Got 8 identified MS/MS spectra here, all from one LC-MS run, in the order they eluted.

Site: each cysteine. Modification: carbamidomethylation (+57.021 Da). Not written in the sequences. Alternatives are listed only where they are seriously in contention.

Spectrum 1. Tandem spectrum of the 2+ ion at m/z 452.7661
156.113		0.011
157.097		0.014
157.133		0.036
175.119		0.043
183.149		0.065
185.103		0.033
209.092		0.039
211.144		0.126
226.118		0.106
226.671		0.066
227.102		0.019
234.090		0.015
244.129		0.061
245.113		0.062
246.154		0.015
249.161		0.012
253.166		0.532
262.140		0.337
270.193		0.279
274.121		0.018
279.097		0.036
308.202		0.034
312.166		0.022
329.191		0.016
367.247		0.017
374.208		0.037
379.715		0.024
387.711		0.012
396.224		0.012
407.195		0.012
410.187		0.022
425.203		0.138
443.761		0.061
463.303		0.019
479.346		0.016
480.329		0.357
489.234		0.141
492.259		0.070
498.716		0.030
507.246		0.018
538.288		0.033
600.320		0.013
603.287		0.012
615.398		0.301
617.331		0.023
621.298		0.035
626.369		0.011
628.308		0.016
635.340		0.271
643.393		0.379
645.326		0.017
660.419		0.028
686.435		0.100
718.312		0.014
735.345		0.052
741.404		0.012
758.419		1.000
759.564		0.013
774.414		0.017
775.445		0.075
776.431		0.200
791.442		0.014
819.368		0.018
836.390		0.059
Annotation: 183.149: int PL-CO | 211.144: int PL | 244.129: y2-H2O | 245.113: y2-NH3 | 253.166: b2-NH3 | 262.140: y2 | 270.193: b2 | 279.097: int YD | 367.247: b3 | 374.208: int PLY | 379.715: b6++ | 387.711: y6-NH3++ | 396.224: y6++ | 407.195: y3-H2O | 425.203: y3 | 443.761: prec-H2O++ | 463.303: b4-NH3 | 480.329: b4 | 489.234: int PLYD | 538.288: y4 | 615.398: a5 | 617.331: y5-H2O | 626.369: b5-NH3 | 635.340: y5 | 643.393: b5 | 758.419: b6 | 774.414: y6-NH3 | 791.442: y6
Putative peptide: LRPLYDK
Confidence: firm
Other candidates: none found
Backbone bonds with an ion: 6 of 6
Protein match: Co-chaperonin GroES (groES, O67942)
Residues whose order the peaks leave open: none

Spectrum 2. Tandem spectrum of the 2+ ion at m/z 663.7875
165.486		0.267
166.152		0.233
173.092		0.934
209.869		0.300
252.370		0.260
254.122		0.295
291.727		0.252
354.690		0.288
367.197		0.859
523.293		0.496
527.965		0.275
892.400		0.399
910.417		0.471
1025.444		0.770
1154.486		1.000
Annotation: 173.092: b2 | 367.197: y3 | 523.293: y5 | 892.400: y8-H2O | 910.417: y8 | 1025.444: y9 | 1154.486: y10
Putative peptide: TAEDEEEGVGYK
Confidence: good
Other candidates: none found
Backbone bonds with an ion: 5 of 11
Protein match: DNA 5'-3' helicase (dinG, O66684)
Residues whose order the peaks leave open: T1-A2, G8-V9, G10-K12

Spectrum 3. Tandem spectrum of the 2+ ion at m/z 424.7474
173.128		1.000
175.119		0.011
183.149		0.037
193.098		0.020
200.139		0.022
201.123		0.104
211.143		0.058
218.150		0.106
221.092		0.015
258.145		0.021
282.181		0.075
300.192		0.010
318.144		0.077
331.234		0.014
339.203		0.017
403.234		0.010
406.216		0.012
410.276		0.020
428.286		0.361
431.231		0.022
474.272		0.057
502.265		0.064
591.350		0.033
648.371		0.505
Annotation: 173.128: a2 | 183.149: int PL-CO | 193.098: int GY-CO | 200.139: y2-H2O | 201.123: b2 | 211.143: int PL | 218.150: y2 | 221.092: int GY | 258.145: b3 | 282.181: int PLA | 318.144: int GYP | 331.234: y3 | 410.276: y4-H2O | 428.286: y4 | 431.231: int IGYP | 591.350: y5 | 648.371: y6
Putative peptide: SIGYPLAK
Confidence: firm
Other candidates: none found
Backbone bonds with an ion: 5 of 7
Protein match: Carbamoyl phosphate synthase large chain, C-terminal section (carB2, O67233)
Residues whose order the peaks leave open: S1-I2, A7-K8

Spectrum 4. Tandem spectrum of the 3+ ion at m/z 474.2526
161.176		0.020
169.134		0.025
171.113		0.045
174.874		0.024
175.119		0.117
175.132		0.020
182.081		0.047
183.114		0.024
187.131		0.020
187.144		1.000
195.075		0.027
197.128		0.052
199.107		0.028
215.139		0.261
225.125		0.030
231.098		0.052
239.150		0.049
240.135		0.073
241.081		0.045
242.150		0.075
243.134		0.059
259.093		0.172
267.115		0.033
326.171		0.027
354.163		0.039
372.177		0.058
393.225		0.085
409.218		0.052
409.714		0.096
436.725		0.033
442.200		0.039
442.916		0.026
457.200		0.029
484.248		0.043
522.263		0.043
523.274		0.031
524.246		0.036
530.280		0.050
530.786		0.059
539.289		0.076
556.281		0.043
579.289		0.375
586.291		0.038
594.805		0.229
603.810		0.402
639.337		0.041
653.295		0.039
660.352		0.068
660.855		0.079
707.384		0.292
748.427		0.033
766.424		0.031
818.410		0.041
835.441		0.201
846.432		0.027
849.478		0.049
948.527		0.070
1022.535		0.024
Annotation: 175.119: y1 | 187.144: a2 | 197.128: b2-H2O | 215.139: b2 | 225.125: int LE-H2O | 231.098: int EE-CO | 241.081: int EE-H2O | 242.150: int IQ | 243.134: int LE | 259.093: int EE | 326.171: b3-H2O | 354.163: int LEE-H2O | 372.177: int LEE | 393.225: y3 | 409.218: y7-H2O++ | 409.714: y7-NH3++ | 522.263: y4 | 530.280: y9-H2O++ | 539.289: y9++ | 579.289: y5 | 594.805: y10-H2O++ | 603.810: y10++ | 660.352: y11++ | 660.855: y11++ isotope | 707.384: y6 | 818.410: y7-NH3 | 835.441: y7 | 948.527: y8
Putative peptide: TLEEIQKGEFAR
Confidence: firm
Other candidates: none found
Backbone bonds with an ion: 10 of 11
Protein match: Ketol-acid reductoisomerase (NADP(+)) (ilvC, O67289)
Residues whose order the peaks leave open: F10-A11

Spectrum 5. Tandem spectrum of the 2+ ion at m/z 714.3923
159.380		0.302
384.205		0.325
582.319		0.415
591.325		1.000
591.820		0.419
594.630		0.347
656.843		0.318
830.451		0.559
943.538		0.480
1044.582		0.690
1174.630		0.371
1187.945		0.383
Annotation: 384.205: b3 | 582.319: y12-H2O++ | 591.325: y12++ | 830.451: y9 | 943.538: y10 | 1044.582: y11
Putative peptide: FVHTLNGSGLAVGR
Confidence: good
Other candidates: none found
Backbone bonds with an ion: 4 of 13
Protein match: Serine--tRNA ligase (serS, O66647)
Residues whose order the peaks leave open: F1-V2, N6-R14

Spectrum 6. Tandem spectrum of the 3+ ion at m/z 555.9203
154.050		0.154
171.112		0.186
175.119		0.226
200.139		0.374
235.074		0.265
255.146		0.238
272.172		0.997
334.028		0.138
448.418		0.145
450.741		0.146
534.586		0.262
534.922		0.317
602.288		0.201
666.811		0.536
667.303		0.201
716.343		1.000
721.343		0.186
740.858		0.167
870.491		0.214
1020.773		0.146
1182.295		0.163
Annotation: 175.119: y1 | 235.074: b2 | 534.586: prec-CH4SO+++ | 534.922: prec-CH4SO+++ isotope | 602.288: y9++ | 666.811: y10++ | 716.343: y11++ | 721.343: y5
Putative peptide: SM[Oxidation]VENRPDWCISR
Confidence: good
Other candidates: none found
Backbone bonds with an ion: 5 of 12
Protein match: Isoleucine--tRNA ligase (ileS, O66651)
Residues whose order the peaks leave open: S1-M2, N5-D8, W9-S12

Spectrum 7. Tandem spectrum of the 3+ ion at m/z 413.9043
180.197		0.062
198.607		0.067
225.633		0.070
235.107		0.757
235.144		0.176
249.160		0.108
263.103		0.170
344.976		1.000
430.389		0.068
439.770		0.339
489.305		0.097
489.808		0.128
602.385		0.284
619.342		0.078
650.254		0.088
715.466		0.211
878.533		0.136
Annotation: 235.107: a2 | 263.103: b2 | 439.770: y7++ | 489.305: y8++ | 602.385: y5 | 715.466: y6 | 878.533: y7
Putative peptide: DFVYIKDVIK
Confidence: good
Other candidates: none found
Backbone bonds with an ion: 4 of 9
Protein match: ADP-glyceromanno-heptose 6-epimerase (rfaD, A0A9D0YPP5)
Residues whose order the peaks leave open: D1-F2, K6-K10

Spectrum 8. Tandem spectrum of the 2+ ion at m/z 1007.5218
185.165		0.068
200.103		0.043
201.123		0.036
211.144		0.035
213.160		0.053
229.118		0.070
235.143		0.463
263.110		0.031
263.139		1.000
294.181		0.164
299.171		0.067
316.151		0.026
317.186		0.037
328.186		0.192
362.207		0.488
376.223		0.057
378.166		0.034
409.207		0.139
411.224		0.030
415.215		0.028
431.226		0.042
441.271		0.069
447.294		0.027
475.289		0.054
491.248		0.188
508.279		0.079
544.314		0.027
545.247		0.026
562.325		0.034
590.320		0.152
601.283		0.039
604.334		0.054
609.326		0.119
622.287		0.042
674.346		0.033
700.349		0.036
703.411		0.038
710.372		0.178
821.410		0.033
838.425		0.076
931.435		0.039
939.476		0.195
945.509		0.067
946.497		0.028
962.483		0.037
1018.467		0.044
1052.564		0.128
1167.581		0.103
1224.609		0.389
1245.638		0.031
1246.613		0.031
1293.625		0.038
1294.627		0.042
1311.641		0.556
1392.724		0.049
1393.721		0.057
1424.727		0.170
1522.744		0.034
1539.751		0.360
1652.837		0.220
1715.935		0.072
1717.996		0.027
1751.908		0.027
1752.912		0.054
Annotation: 185.165: int VI-CO | 201.123: int LS | 213.160: int VI | 229.118: int ID | 235.143: a2 | 263.139: b2 | 294.181: y2 | 316.151: int DLS | 328.186: int VID | 362.207: b3 | 376.223: int YVI | 409.207: y3 | 441.271: int VIDL | 447.294: a4 | 475.289: b4 | 491.248: y4-NH3 | 508.279: y4 | 562.325: a5 | 590.320: b5 | 609.326: y5 | 710.372: y6 | 821.410: y7-NH3 | 838.425: y7 | 939.476: y8 | 962.483: b9 | 1052.564: y9 | 1167.581: y10 | 1224.609: y11 | 1293.625: y12-H2O | 1294.627: y12-NH3 | 1311.641: y12 | 1424.727: y13 | 1539.751: y14 | 1652.837: y15 | 1751.908: y16 | 1752.912: y16 isotope
Putative peptide: VYVIDLSGDLTQTTVDFK
Confidence: firm
Other candidates: none found
Backbone bonds with an ion: 15 of 17
Protein match: ATPase dynein-related AAA domain-containing protein (aq_2011, O67811)
Residues whose order the peaks leave open: V1-Y2, F17-K18
Likely also present: QAVPLIFTQAPLIGTGMEK (2+), giving 200.103: b2 | 299.171: b3 | 622.287: y6 | 945.509: y9 | 1392.724: y13 | 1715.935: y16

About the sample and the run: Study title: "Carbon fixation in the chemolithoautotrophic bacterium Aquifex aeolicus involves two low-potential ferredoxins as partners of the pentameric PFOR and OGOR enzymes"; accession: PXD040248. The sample originates from Aquifex aeolicus. Protein cleavage by trypsin. The measurements used Q Exactive as the mass spectrometer and HCD for fragmentation.